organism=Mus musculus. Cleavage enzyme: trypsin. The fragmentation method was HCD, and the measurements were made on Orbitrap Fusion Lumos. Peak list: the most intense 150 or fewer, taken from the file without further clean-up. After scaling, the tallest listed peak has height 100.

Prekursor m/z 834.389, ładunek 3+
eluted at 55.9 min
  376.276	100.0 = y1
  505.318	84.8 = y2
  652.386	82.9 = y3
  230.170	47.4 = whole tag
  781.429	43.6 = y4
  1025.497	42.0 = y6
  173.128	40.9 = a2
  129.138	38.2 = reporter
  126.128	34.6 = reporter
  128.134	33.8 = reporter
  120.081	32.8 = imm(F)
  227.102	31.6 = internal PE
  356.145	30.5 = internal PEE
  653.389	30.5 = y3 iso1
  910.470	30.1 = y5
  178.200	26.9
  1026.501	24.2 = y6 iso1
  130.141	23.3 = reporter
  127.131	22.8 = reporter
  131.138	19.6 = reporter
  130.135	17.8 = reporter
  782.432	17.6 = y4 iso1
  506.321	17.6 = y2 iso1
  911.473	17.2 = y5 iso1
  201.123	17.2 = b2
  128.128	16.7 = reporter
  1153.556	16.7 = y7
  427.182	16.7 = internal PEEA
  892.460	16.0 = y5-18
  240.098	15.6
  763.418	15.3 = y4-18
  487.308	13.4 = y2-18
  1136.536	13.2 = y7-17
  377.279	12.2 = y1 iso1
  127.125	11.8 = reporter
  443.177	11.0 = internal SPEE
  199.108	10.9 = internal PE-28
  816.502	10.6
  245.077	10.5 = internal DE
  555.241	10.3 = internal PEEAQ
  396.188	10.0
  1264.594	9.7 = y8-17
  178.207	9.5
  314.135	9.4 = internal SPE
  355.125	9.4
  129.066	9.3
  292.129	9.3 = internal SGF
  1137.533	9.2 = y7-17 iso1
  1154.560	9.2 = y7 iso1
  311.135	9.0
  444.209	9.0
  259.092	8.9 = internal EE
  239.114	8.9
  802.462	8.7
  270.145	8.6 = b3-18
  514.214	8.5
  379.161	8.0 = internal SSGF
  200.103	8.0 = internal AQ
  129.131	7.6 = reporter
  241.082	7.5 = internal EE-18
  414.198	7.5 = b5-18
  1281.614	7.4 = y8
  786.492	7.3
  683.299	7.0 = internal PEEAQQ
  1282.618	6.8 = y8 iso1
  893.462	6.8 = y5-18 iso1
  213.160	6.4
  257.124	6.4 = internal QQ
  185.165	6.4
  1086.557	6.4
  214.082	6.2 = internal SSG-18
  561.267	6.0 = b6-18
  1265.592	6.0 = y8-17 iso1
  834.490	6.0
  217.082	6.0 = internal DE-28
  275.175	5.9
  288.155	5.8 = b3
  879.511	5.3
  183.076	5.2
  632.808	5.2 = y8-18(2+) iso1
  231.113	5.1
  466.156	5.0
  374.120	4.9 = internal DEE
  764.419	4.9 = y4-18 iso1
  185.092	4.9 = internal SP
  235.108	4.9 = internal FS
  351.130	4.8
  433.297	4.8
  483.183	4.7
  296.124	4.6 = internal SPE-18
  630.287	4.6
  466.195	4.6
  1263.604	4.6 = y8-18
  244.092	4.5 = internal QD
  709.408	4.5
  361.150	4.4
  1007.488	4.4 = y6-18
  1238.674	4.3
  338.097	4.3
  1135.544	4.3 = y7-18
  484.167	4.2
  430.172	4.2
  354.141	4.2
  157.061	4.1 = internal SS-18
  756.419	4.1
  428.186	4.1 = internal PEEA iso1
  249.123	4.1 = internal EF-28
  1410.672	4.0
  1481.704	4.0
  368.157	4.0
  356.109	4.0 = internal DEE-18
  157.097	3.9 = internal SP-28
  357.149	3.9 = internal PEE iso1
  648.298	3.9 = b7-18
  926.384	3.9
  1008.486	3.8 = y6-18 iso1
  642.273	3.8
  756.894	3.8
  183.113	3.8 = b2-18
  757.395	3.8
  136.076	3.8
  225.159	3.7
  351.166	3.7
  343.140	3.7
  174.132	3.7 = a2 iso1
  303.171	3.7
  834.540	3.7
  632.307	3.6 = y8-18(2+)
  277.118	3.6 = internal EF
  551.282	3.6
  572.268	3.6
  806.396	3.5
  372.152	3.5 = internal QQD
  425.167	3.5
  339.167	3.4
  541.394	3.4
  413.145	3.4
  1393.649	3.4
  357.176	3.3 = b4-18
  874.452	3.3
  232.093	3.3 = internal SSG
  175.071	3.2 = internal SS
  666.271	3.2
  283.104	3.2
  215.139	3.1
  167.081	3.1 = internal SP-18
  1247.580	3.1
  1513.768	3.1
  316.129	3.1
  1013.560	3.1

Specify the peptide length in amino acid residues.
The peptide has 20 residues.

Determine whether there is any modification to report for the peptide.
Yes. Present: a TMT 6/10/11-plex tag on K20.

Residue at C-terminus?
That is lysine (K).

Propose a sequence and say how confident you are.
SLSSGFSPEEAQQQDEEFEK[+229.1629] (confidence 0.99)

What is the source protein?
182 kDa tankyrase-1-binding protein (Tnks1bp1, P58871), residues 974 to 993.